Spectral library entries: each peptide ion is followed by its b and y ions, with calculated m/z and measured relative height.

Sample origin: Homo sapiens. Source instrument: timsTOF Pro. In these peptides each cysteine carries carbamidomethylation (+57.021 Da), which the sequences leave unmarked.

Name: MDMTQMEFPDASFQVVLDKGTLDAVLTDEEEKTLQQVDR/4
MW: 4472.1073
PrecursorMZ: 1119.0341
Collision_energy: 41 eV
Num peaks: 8
247.075 999 b2
378.115 360 b3
479.163 376 b4
607.221 398 b5
738.262 473 b6
867.305 668 b7
1014.373 330 b8
1130.569 503 y20^2

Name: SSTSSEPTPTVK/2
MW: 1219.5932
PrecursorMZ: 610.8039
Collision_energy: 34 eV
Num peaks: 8
363.151 687 b4
444.282 376 y4
545.329 432 y5
642.382 999 y6
771.425 425 y7
858.457 708 y8
945.489 800 y9
1046.536 531 y10

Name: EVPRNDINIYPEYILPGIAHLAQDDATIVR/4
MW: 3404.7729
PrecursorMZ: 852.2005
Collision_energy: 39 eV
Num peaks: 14
469.738 490 b8^2
596.315 578 b5
788.926 852 y15^2
789.410 578 y7
845.468 617 y16^2
938.469 833 b8
983.541 999 y18^2
1049.054 666 b18^2
1051.553 421 b9
1084.573 598 b19^2
1096.589 323 y20^2
1101.590 450 y10
1178.121 940 y21^2
1214.616 245 b10

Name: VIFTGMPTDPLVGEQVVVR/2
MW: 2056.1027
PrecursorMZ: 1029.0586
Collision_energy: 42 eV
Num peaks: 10
373.256 999 y3
461.276 779 b4
518.297 394 b5
649.338 798 b6
786.447 486 y7
847.438 917 b8
1095.652 651 y10
1271.670 706 b12
1408.779 165 y13
1539.820 238 y14